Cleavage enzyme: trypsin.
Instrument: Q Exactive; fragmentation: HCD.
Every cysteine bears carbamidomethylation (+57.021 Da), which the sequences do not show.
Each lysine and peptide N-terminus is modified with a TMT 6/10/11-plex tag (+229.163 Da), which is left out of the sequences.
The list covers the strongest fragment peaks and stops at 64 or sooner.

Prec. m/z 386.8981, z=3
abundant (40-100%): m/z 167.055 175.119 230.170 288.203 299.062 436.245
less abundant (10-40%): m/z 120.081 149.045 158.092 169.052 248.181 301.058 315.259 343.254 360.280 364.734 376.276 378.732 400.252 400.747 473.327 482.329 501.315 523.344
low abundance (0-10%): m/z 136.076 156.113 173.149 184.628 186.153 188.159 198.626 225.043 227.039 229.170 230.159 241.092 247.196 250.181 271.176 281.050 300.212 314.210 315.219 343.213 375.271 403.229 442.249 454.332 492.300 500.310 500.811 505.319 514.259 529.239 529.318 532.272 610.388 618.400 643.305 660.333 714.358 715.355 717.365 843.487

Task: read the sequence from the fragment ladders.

The precursor appears at m/z 386.8981 with charge 3+; its neutral mass is 1157.672 Da.

y ladder, starting at 19.018 for water plus a proton, read from the C-terminus:
y1 175.119: +156.101 = R
y2 288.203: +113.084 = L/I
y3 403.229: +115.026 = D
y4 532.272: +129.043 = E
y5 660.333: +128.061 = Q
End of the y ladder to MH+: 498.35 = a gap consistent with L/I + R, after taking off the terminal +229.16

Putting the steps together: <gap 498.35>QEDLR. This is not a full sequence. Leu and Ile weigh the same, so both are written L.

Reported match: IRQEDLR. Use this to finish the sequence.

498.35 = [+229.1629]-IR (calculated 498.348)
The whole peptide comes to 1157.672 Da, against 1157.672 measured.

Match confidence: 0.99
Peaks accounted for:
- y1, 175.12
- y2, 288.20
- y3, 403.23
- y4, 532.27
- y5, 660.33
- b1, 343.25
- b2²⁺, 250.18
- b3²⁺, 314.21
- b4²⁺, 378.73
- b5²⁺, 436.25
- y1-NH3, 158.09
- y2-NH3, 271.18
- y4-H2O, 514.26
- y5-NH3, 643.31
- b2-NH3, 482.33
- b3-NH3, 610.39
- a1, 315.26
- internal-RQED, 529.24
- cleaved tag, 230.17